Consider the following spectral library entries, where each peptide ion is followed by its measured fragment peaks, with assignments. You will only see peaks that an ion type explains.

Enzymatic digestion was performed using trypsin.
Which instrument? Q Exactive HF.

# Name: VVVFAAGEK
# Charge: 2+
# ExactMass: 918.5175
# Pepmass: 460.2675
#ProductMz,Intensity,ion
147.112,13,y1+
171.149,98,a2+
199.143,54,b2+
333.174,11,y3+
404.212,15,y4+
475.249,26,y5+
622.317,44,y6+
721.385,100,y7+
820.453,5,y8+
Conf.: 99%